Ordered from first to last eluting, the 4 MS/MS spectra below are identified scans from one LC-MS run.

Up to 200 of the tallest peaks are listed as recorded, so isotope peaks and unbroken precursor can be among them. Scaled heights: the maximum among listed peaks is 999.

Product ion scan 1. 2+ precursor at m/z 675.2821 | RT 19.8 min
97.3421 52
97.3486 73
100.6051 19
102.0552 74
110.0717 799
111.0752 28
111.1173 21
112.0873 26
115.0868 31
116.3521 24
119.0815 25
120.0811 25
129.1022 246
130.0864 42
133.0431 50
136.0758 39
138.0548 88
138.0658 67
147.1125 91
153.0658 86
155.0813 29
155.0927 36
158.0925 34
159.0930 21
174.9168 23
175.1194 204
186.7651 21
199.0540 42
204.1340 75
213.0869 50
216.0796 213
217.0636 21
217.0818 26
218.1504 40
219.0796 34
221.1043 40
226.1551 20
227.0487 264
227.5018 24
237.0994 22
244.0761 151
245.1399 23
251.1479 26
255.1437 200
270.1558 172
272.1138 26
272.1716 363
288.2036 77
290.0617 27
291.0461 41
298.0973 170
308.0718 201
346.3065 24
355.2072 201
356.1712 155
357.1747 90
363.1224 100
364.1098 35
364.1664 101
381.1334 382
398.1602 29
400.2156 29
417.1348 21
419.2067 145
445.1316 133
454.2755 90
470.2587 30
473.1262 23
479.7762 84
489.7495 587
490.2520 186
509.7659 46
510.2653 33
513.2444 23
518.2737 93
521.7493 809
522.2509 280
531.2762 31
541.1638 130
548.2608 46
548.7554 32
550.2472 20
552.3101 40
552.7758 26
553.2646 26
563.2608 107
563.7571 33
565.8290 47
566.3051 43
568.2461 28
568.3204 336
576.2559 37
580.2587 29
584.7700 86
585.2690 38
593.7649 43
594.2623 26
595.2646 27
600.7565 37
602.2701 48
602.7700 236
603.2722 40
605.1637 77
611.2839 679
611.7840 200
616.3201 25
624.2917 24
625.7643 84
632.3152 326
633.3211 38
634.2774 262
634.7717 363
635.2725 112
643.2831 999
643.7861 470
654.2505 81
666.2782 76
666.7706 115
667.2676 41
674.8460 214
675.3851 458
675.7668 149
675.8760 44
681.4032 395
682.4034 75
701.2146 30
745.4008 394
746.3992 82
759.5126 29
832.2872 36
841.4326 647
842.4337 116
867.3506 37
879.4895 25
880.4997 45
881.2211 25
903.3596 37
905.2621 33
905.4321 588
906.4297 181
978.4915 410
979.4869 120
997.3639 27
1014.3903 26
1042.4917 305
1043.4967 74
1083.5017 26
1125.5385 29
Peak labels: 175.1194 (y1+ +R), 272.1716 (y2+ +P), 419.2067 (y3+ +M(ox)), 518.2737 (y4+ +V), 632.3152 (y5+ +N), 745.4008 (y6+ +I), 905.4321 (y7+ +C(cam)), 1042.4917 (y8+ +H), 521.7493 (y8++), 595.2646 (y9++ +M(ox)), 308.0718 (b2+ +C(cam)M(ox)), 445.1316 (b3+ +H), 605.1637 (b4+ +C(cam)), 832.2872 (b6+ +IN), 158.0925 (y1-NH3+), 255.1437 (y2-NH3+), 355.2072 (y3-CH4SO+), 454.2755 (y4-CH4SO+), 568.3204 (y5-CH4SO+), 681.4032 (y6-CH4SO+), 841.4326 (y7-CH4SO+), 978.4915 (y8-CH4SO+), 489.7495 (y8-CH4SO++), 244.0761 (b2-CH4SO+), 290.0617 (b2-H2O+), 381.1334 (b3-CH4SO+), 541.1638 (b4-CH4SO+), 654.2505 (b5-CH4SO+), 1014.3903 (b8-CH4SO+), 133.0431 (a1+), 417.1348 (a3+), 643.2831 (precursor-CH4SO++), 666.2782 (precursor-H2O++), 666.7706 (precursor-NH3++), 110.0717 (immonium H), 112.0873 (immonium R-NH3), 111.0752 (immonium H iso1), 490.2520 (y8-CH4SO++ iso1), 522.2509 (y8++ iso1), 633.3211 (y5+ iso1), 643.7861 (precursor-CH4SO++ iso1), 667.2676 (precursor-NH3++ iso1), 682.4034 (y6-CH4SO+ iso1), 746.3992 (y6+ iso1), 842.4337 (y7-CH4SO+ iso1), 906.4297 (y7+ iso1), 979.4869 (y8-CH4SO+ iso1), 1043.4967 (y8+ iso1)
ID: C(cam)M(ox)HC(cam)INVM(ox)PR [99%]
Molecular formula: C52H88N18O16S4 | Share of listed intensity explained: 60% | Neutral mass: 1348.550 Da

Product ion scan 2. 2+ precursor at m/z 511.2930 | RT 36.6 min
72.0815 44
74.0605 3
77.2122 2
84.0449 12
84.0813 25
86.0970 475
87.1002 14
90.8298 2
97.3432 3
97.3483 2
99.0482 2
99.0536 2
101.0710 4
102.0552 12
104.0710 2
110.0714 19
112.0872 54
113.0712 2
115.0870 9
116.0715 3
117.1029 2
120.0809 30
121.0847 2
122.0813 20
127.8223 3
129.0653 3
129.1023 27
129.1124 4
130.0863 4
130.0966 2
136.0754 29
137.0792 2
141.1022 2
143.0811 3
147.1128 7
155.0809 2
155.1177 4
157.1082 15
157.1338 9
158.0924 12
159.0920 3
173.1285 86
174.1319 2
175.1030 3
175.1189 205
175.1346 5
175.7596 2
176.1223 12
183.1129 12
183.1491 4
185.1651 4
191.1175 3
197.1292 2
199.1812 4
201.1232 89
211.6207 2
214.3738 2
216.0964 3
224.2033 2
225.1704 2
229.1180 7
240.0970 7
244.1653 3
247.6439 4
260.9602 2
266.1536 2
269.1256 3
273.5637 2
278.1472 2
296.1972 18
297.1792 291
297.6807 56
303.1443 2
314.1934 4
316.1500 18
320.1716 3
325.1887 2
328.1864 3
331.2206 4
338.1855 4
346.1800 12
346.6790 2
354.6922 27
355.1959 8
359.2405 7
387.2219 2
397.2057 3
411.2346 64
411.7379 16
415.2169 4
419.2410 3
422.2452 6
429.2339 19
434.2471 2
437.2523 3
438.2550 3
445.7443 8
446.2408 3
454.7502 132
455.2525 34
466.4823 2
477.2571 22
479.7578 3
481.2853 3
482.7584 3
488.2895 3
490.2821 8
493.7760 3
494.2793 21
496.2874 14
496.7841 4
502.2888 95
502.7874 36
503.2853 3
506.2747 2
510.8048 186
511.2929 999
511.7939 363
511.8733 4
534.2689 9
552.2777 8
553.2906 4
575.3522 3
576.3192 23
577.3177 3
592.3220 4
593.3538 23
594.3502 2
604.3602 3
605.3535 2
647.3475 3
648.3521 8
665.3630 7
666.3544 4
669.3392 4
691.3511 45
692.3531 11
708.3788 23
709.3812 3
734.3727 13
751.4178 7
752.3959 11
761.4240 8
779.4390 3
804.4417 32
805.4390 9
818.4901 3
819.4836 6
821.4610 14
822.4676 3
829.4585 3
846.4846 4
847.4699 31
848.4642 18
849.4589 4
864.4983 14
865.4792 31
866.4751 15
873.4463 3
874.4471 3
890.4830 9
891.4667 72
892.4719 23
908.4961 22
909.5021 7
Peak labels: 175.1189 (y1+ +R), 331.2206 (y2+ +R), 494.2793 (y3+ +Y), 593.3538 (y4+ +V), 297.1792 (y4++), 708.3788 (y5+ +D), 354.6922 (y5++), 821.4610 (y6+ +L), 411.2346 (y6++), 908.4961 (y7+ +S), 454.7502 (y7++), 201.1232 (b2+ +IS), 429.2339 (b4+ +LD), 847.4699 (b7+ +VYR), 157.1082 (y1-H2O+), 158.0924 (y1-NH3+), 314.1934 (y2-NH3+), 477.2571 (y3-NH3+), 576.3192 (y4-NH3+), 691.3511 (y5-NH3+), 346.1800 (y5-NH3++), 804.4417 (y6-NH3+), 890.4830 (y7-H2O+), 891.4667 (y7-NH3+), 445.7443 (y7-H2O++), 183.1129 (b2-H2O+), 296.1972 (b3-H2O+), 829.4585 (b7-H2O+), 173.1285 (a2+), 502.2888 (precursor-H2O++), 511.2929 (precursor++), 229.1180 (internal-LD), 316.1500 (internal-SLD), 320.1716 (internal-YR), 328.1864 (internal-LDV), 415.2169 (internal-SLDV), 419.2410 (internal-VYR), 534.2689 (internal-DVYR), 72.0815 (immonium V), 86.0970 (immonium L/I), 112.0872 (immonium R-NH3), 129.1124 (immonium R), 136.0754 (immonium Y), 87.1002 (immonium L/I iso1), 137.0792 (immonium Y iso1), 174.1319 (a2+ iso1), 176.1223 (y1+ iso1), 297.6807 (y4++ iso1), 346.6790 (y5-NH3++ iso1), 355.1959 (y5++ iso1), 411.7379 (y6++ iso1), 455.2525 (y7++ iso1), 502.7874 (precursor-H2O++ iso1), 503.2853 (precursor-H2O++ iso2), 511.7939 (precursor++ iso1), 577.3177 (y4-NH3+ iso1), 692.3531 (y5-NH3+ iso1), 709.3812 (y5+ iso1), 805.4390 (y6-NH3+ iso1), 822.4676 (y6+ iso1), 892.4719 (y7-NH3+ iso1), 909.5021 (y7+ iso1)
ID: ISLDVYRR [99%]
Molecular formula: C45H76N14O13 | Share of listed intensity explained: 83% | Neutral mass: 1020.571 Da

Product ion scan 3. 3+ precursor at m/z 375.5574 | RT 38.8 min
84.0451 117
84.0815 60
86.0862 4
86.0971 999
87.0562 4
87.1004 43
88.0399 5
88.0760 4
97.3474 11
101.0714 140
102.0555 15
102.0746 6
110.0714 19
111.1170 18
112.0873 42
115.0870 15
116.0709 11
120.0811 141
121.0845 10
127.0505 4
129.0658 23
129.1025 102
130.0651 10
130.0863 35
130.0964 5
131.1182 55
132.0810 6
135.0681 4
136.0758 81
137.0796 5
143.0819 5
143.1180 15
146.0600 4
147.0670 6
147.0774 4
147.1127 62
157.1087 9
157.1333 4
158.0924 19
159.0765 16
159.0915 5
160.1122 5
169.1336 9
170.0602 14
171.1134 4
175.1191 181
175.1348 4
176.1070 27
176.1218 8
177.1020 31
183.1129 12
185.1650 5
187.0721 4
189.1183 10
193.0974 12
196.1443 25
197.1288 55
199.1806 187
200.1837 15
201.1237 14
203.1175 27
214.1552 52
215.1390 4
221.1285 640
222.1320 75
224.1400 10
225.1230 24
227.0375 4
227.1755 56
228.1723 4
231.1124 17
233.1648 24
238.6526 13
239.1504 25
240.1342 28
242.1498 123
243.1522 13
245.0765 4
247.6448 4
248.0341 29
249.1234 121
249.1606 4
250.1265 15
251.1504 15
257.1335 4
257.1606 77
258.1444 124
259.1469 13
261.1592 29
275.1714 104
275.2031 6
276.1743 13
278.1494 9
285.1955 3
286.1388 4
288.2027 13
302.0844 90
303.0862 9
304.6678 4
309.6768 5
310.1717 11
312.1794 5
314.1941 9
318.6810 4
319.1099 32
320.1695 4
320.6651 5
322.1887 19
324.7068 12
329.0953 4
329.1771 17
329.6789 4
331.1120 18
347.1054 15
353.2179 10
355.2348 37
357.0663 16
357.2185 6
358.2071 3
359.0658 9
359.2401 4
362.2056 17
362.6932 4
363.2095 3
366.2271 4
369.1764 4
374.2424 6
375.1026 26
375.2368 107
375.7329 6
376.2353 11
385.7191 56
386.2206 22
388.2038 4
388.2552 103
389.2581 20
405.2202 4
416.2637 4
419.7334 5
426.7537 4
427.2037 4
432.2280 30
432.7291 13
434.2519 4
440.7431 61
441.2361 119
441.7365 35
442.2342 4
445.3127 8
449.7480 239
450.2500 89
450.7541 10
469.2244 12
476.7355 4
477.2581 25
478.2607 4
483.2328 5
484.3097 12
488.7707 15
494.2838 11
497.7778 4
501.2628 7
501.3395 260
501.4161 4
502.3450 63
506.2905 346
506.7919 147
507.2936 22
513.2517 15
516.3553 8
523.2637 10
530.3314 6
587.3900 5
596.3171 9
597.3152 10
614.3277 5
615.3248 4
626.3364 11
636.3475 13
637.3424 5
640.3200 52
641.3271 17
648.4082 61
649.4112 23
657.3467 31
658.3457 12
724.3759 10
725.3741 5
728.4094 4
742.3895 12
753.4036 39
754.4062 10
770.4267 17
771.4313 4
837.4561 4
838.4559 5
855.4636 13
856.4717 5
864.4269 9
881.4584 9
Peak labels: 175.1191 (y1+ +R), 494.2838 (y3+ +YR), 247.6448 (y3++), 657.3467 (y4+ +Y), 329.1771 (y4++), 770.4267 (y5+ +I), 385.7191 (y5++), 449.7480 (y6++ +Q), 506.2905 (y7++ +L), 227.1755 (b2+ +IL), 355.2348 (b3+ +Q), 157.1087 (y1-H2O+), 158.0924 (y1-NH3+), 314.1941 (y2-NH3+), 477.2581 (y3-NH3+), 640.3200 (y4-NH3+), 320.6651 (y4-NH3++), 753.4036 (y5-NH3+), 881.4584 (y6-NH3+), 441.2361 (y6-NH3++), 497.7778 (y7-NH3++), 199.1806 (a2+), 214.1552 (internal-LQ-CO), 242.1498 (internal-LQ), 320.1695 (internal-YR), 483.2328 (internal-YYR), 596.3171 (internal-IYYR), 84.0451 (immonium Q-NH3), 86.0971 (immonium L/I), 101.0714 (immonium Q), 112.0873 (immonium R-NH3), 136.0758 (immonium Y), 87.1004 (immonium L/I iso1), 102.0746 (immonium Q iso1), 137.0796 (immonium Y iso1), 176.1218 (y1+ iso1), 200.1837 (a2+ iso1), 243.1522 (internal-LQ iso1), 329.6789 (y4++ iso1), 386.2206 (y5++ iso1), 441.7365 (y6-NH3++ iso1), 442.2342 (y6-NH3++ iso2), 450.2500 (y6++ iso1), 450.7541 (y6++ iso2), 478.2607 (y3-NH3+ iso1), 506.7919 (y7++ iso1), 507.2936 (y7++ iso2), 641.3271 (y4-NH3+ iso1), 658.3457 (y4+ iso1), 754.4062 (y5-NH3+ iso1), 771.4313 (y5+ iso1)
ID: ILQIYYRR [99%]
Molecular formula: C53H85N15O12 | Share of listed intensity explained: 48% | Neutral mass: 1123.650 Da

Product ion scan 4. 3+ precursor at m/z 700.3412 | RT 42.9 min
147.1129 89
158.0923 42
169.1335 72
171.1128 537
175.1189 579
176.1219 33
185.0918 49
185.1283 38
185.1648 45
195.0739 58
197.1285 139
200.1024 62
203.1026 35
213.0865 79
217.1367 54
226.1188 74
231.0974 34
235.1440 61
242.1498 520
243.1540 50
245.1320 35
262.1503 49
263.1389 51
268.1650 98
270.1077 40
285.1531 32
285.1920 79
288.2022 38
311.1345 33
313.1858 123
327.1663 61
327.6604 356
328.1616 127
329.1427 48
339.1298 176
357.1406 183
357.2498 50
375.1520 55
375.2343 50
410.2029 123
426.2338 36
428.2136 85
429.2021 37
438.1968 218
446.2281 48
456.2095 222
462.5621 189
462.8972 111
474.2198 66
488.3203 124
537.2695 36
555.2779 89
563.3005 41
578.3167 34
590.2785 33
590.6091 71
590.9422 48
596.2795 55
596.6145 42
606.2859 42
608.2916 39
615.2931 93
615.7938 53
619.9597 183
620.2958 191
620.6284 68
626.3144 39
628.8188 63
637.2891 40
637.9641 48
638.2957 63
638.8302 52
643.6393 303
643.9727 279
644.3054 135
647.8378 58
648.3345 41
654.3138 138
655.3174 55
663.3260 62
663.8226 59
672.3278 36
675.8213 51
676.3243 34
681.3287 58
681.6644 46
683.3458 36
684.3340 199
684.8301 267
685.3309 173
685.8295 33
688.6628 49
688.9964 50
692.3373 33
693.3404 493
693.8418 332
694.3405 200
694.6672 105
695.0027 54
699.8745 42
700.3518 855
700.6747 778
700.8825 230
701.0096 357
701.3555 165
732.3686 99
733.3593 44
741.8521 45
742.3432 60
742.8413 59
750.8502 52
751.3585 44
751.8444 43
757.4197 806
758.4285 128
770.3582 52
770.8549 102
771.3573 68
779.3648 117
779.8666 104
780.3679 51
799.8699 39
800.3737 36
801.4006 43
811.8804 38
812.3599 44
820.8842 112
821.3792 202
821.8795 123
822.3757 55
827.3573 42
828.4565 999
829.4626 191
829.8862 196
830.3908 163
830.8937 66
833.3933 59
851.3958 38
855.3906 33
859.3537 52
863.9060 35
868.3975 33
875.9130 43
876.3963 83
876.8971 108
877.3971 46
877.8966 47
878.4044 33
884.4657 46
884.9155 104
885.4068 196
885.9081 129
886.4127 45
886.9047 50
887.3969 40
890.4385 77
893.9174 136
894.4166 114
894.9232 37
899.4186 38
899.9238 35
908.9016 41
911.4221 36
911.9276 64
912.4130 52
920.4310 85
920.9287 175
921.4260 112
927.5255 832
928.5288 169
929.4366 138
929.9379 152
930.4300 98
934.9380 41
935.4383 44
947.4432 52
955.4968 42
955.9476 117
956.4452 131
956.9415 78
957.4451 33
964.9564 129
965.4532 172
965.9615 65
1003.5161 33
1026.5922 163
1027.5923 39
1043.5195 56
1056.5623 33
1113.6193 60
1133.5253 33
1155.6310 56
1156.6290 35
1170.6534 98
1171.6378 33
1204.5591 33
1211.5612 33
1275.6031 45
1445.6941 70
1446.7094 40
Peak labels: 175.1189 (y1+ +R), 654.3138 (y4+ +C(cam)YR), 327.6604 (y4++), 628.8188 (y9++), 693.3404 (y10++ +E), 750.8502 (y11++ +D), 779.3648 (y12++ +G), 829.8862 (y13++ +T), 893.9174 (y14++ +Q), 929.4366 (y15++ +A), 619.9597 (y15+++), 964.9564 (y16++ +A), 643.6393 (y16+++), 681.3287 (y17+++ +L), 171.1128 (b2+ +GL), 242.1498 (b3+ +A), 313.1858 (b4+ +A), 1445.6941 (b14+), 158.0923 (y1-NH3+), 637.2891 (y4-NH3+), 684.3340 (y10-H2O++), 684.8301 (y10-NH3++), 741.8521 (y11-H2O++), 742.3432 (y11-NH3++), 770.3582 (y12-H2O++), 770.8549 (y12-NH3++), 820.8842 (y13-H2O++), 821.3792 (y13-NH3++), 885.4068 (y14-NH3++), 920.4310 (y15-H2O++), 920.9287 (y15-NH3++), 955.9476 (y16-H2O++), 876.3963 (b16-NH3++), 285.1920 (a4+), 185.1283 (internal-LA), 200.1024 (internal-AQ), 176.1219 (y1+ iso1), 243.1540 (b3+ iso1), 328.1616 (y4++ iso1), 620.2958 (y15+++ iso1), 620.6284 (y15+++ iso2), 643.9727 (y16+++ iso1), 644.3054 (y16+++ iso2), 655.3174 (y4+ iso1), 681.6644 (y17+++ iso1), 685.3309 (y10-NH3++ iso1), 685.8295 (y10-NH3++ iso2), 693.8418 (y10++ iso1), 694.3405 (y10++ iso2), 742.8413 (y11-NH3++ iso1), 751.3585 (y11++ iso1), 771.3573 (y12-NH3++ iso1), 779.8666 (y12++ iso1), 780.3679 (y12++ iso2), 821.8795 (y13-NH3++ iso1), 822.3757 (y13-NH3++ iso2), 830.3908 (y13++ iso1), 830.8937 (y13++ iso2), 876.8971 (b16-NH3++ iso1), 877.3971 (b16-NH3++ iso2), 877.8966 (b16-NH3++ iso3), 885.9081 (y14-NH3++ iso1), 886.4127 (y14-NH3++ iso2), 894.4166 (y14++ iso1), 894.9232 (y14++ iso2), 921.4260 (y15-NH3++ iso1), 929.9379 (y15++ iso1), 956.4452 (y16-H2O++ iso1), 956.9415 (y16-H2O++ iso2), 957.4451 (y16-H2O++ iso3), 965.4532 (y16++ iso1), 965.9615 (y16++ iso2), 1446.7094 (b14+ iso1)
ID: GLAAQTGDERFALDC(cam)YRR [99%]
Molecular formula: C88H139N29O29S | Share of listed intensity explained: 44% | Neutral mass: 2098.002 Da

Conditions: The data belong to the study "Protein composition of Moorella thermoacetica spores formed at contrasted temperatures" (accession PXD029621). Source species: Moorella thermoacetica ATCC 39073. The study asks how sporulation temperature affects the structure and protein composition of Moorella thermoacetica spores. Spores were produced at the optimal (55 °C) or low-limit (45 °C) temperature, and total spore protein extracts were compared by label-free shotgun proteomics on three biological replicates per temperature. The sample: strain: ATCC 39073; material: spores; treatment: sporulation at 55 °C; medium: meat liver agar; extract: total spore protein extract. Proteins were proteolysed with trypsin. MS instrument: Exactive Plus | fragmentation: HCD.